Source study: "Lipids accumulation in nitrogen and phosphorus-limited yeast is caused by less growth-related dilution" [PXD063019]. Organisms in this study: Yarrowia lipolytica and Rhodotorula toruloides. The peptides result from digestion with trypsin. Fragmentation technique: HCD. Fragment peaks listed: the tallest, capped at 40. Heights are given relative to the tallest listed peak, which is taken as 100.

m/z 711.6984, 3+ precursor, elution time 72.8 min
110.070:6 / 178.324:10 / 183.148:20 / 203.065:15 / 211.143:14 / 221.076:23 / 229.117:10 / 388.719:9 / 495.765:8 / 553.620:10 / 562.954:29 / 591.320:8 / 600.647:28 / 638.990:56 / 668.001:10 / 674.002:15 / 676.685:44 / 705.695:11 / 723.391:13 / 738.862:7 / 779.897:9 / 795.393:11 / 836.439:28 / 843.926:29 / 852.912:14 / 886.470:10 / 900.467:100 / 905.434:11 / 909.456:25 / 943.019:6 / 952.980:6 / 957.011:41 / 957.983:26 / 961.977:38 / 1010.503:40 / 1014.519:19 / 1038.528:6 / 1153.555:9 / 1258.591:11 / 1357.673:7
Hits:
  LPIDSLHVDLDRAPEQLDS (very strong)
Formula: C92H149N25O33; Intensity explained: 57%; Backbone bonds with an ion: 11 of 18; Peptide ends: one end was not made by the enzyme; Stretches of unproven order: D4-H7, L10-A13, P14-E15
Ions assigned: {"221.076": "y2 +DS", "1258.591": "y11", "905.434": "y16++", "961.977": "y17++ +I", "1010.503": "y18++ +P", "674.002": "y18+++", "211.143": "b2 +LP", "388.719": "b7++", "495.765": "b9++ +VD", "723.391": "b13++", "836.439": "b15++ +PE", "900.467": "b16++ +Q", "957.011": "b17++ +L", "1014.519": "b18++ +D", "203.065": "y2-H2O", "738.862": "y13-H2O++", "795.393": "y14-H2O++", "183.148": "a2", "705.695": "precursor-H2O+++", "229.117": "internal ID", "110.070": "imm H"}